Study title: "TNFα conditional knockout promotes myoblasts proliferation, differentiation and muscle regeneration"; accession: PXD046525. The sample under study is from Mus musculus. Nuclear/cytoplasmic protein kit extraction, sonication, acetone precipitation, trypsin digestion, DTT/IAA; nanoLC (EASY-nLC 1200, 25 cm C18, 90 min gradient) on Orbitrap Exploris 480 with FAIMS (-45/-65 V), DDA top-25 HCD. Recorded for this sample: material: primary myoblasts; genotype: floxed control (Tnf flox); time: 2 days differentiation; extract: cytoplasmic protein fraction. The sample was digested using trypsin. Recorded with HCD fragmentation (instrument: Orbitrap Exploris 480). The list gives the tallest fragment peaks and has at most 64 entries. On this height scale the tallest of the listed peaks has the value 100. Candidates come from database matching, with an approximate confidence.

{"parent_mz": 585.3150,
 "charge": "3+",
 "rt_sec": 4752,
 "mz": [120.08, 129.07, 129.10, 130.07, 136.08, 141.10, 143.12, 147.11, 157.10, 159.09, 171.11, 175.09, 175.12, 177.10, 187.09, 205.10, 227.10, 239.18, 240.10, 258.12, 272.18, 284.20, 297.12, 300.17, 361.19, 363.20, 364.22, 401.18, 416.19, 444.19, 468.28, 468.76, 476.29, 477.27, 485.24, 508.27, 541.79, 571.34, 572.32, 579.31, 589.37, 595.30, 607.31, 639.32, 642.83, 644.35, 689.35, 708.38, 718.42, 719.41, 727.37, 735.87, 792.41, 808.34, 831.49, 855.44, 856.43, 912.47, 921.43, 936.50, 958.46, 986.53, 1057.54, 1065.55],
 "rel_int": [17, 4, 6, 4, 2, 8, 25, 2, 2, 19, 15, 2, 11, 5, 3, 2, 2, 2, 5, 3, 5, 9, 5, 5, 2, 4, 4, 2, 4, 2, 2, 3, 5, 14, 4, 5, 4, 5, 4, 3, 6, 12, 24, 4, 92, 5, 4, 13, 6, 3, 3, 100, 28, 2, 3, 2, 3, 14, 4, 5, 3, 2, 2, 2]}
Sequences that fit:
  GLLWAMEPERPLWR	near certain
Modifications: none | Monoisotopic mass: 1752.9134 Da | Precursor error: +5.6 ppm | Bond coverage: 9 of 13 | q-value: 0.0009 | Termini: one end was not made by the enzyme
Fragment assignments:
- 143.12: a2
- 159.09: W immonium
- 171.11: b2
- 175.12: y1
- 227.10: internal EP
- 272.18: internal LW-28
- 284.20: b3
- 300.17: internal LW
- 364.22: y5(2+)
- 468.76: y7-17(2+)
- 477.27: y7(2+)
- 541.79: y8(2+)
- 571.34: y4
- 579.31: parent-18(3+)
- 607.31: y9(2+)
- 642.83: y10(2+)
- 735.87: y11(2+)
- 792.41: y12(2+)
- 936.50: y7-17
- 1065.55: y8-17